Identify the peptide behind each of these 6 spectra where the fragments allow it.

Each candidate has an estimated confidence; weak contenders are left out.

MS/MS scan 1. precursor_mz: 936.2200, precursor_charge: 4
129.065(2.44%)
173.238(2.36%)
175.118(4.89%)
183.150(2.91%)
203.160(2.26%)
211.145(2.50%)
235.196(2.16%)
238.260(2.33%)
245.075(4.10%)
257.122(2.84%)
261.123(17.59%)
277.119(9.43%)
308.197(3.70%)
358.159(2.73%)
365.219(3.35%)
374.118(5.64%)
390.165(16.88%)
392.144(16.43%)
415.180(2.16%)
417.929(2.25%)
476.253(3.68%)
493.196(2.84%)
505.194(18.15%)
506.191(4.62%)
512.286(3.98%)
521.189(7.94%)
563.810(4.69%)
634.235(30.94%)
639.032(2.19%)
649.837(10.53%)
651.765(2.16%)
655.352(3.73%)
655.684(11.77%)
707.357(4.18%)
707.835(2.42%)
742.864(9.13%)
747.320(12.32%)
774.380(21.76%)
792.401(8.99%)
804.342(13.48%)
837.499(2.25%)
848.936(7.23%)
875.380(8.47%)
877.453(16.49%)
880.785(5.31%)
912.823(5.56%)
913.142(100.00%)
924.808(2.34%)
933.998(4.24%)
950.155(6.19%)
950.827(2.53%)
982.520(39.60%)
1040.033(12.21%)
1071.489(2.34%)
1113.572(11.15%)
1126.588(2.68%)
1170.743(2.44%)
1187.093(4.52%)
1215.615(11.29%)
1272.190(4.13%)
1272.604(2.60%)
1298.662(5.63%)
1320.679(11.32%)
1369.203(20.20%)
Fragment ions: -
Peptide call: unknown

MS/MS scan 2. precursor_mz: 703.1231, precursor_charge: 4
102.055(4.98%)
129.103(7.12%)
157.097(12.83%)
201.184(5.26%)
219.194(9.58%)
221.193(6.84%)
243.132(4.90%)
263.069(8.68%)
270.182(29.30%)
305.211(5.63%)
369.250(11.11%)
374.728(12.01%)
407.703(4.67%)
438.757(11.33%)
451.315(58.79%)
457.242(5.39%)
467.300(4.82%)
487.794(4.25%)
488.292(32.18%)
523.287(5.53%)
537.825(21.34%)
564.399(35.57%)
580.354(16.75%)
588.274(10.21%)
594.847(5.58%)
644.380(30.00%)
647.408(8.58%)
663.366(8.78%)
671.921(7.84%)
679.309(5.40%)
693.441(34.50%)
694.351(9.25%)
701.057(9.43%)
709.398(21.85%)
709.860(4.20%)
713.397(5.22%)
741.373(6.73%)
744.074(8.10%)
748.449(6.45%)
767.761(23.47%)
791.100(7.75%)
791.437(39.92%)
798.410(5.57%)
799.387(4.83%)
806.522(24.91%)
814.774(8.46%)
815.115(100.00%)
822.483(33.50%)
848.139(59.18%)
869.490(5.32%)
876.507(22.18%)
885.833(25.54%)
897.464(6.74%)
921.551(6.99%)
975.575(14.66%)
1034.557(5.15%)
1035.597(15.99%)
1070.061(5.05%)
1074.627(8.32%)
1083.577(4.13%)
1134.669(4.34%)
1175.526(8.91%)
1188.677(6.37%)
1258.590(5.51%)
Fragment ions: -
Peptide call: no confident match

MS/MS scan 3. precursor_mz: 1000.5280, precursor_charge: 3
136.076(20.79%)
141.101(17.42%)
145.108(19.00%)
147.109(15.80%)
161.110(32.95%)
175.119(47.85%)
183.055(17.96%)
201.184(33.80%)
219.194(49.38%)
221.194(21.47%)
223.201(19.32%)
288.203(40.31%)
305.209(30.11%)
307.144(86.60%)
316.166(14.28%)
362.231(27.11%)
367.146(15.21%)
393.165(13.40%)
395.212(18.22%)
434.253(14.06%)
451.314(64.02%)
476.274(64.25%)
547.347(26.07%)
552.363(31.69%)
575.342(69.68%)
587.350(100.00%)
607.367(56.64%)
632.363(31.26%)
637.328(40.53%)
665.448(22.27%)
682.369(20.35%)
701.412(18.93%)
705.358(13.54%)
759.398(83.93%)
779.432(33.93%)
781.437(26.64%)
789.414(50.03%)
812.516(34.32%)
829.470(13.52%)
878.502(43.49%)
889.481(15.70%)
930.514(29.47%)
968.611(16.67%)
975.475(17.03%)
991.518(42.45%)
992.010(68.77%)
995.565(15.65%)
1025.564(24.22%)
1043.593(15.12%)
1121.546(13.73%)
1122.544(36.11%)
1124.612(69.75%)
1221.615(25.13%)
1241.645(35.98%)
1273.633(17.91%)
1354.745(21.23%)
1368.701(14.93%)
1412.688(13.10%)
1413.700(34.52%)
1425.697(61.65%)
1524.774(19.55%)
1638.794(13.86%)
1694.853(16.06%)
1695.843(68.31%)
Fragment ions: Imm-Y (136.08) | intact tag (305.21) | y1 (451.31) | b3 (682.37) | y3 (701.41) | b4 (781.44) | y4 (829.47) | y5 (930.51) | b6 (995.57) | y6 (1043.59) | b7 (1124.61)
Peptide call: [+304.2054]-DVYVTLEPFAM[+15.9949]ANGQLTQSYK[+304.2054]
Chance of being right: 0.90
Modifications: an iTRAQ 8-plex tag on the N-terminus, oxidation on M11 and an iTRAQ 8-plex tag on K21; Formula: C121[13C]14H211N31[15N]2O41S; Calculated mass: 2998.5571 Da; Precursor mass error: +1.7 ppm; Explained intensity: 15%; Protein: AMP-dependent synthetase/ligase domain-containing protein (PHATRDRAFT_12420, B7FZ42); Residues: 597-617

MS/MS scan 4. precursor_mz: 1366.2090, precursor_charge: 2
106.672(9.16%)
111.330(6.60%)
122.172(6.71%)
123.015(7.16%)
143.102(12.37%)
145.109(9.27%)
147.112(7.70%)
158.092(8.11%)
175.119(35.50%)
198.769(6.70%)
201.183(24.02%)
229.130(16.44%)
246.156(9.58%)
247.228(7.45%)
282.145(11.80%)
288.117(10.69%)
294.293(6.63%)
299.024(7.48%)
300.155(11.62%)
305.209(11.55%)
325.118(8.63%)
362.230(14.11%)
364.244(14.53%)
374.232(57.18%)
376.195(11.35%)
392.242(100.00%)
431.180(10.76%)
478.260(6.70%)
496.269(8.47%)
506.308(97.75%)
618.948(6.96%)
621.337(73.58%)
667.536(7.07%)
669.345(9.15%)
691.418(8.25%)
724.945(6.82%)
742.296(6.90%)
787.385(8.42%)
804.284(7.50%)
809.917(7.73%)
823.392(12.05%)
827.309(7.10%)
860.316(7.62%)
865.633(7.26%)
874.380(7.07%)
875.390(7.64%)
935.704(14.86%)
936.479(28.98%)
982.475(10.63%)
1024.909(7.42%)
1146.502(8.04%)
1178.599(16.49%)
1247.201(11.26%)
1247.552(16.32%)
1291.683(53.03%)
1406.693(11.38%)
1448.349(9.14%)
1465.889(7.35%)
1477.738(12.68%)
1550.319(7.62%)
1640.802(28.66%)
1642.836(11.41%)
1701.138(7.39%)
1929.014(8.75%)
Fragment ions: y1-NH3 (158.09) | y1 (175.12) | y2-NH3 (229.13) | y2 (246.16) | PTT-H2O internal (282.15) | TAD internal (288.12) | PTT internal (300.16) | intact tag (305.21) | a1 (364.24) | y3-NH3 (376.20) | b1 (392.24) | y4 (506.31) | y5 (621.34) | y7 (823.39) | y8 (936.48) | y10 (1178.60) | y11 (1291.68) | y12 (1406.69) | y13 (1477.74) | y14 (1640.80)
Peptide call: [+304.2054]-SPTTLTADYADILELSDDLFAR
Chance of being right: 0.99
Modifications: an iTRAQ 8-plex tag on the N-terminus; Formula: C114[13C]7H191N28[15N]O42; Calculated mass: 2730.3907 Da; Precursor mass error: +4.7 ppm; Explained intensity: 57%; Protein: protein xylosyltransferase (PTTT1_LOCUS27069, A0A8J9SAS9); Residues: 436-457

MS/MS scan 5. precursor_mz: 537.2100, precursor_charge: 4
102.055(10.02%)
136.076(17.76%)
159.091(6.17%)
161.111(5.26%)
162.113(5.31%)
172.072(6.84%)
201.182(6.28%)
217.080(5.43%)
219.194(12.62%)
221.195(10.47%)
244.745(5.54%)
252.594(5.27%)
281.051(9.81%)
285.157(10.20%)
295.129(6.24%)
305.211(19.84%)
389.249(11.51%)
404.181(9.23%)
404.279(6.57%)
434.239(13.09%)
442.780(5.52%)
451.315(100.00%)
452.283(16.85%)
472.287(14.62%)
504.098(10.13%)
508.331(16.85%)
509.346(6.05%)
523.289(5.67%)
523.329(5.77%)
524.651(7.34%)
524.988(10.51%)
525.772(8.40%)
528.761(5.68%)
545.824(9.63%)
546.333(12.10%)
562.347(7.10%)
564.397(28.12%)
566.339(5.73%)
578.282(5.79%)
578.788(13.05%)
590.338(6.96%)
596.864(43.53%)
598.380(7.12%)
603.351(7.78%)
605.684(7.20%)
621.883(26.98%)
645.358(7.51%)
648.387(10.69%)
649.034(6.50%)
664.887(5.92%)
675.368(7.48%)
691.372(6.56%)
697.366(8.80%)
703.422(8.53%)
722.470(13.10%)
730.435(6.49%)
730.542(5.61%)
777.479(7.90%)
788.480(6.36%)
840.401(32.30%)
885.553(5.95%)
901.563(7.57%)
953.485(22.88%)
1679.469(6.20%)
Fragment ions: -
Peptide call: unidentified

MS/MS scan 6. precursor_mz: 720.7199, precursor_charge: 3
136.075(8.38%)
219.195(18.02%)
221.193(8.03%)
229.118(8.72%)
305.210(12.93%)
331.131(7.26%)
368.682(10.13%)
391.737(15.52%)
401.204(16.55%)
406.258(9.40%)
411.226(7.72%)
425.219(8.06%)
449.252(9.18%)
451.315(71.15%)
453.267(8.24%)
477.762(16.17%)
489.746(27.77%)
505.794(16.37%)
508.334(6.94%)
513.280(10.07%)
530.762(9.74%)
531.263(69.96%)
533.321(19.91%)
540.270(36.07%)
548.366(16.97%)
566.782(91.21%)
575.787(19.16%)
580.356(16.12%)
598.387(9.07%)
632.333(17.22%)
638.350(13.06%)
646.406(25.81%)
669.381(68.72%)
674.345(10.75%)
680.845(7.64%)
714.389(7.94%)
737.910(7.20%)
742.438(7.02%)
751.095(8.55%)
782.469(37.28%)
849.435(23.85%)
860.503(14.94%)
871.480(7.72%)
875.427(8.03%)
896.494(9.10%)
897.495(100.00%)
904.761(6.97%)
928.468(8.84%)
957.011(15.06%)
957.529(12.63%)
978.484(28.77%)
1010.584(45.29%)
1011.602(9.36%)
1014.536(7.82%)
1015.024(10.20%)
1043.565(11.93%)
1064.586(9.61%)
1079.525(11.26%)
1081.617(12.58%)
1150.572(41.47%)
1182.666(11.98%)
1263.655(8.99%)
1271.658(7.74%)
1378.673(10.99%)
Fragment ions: -
Peptide call: none found

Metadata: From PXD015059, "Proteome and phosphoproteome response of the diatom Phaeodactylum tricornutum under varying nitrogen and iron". The origin of the sample is Phaeodactylum tricornutum. Protein cleavage by trypsin. Spectra were acquired on LTQ Orbitrap Velos.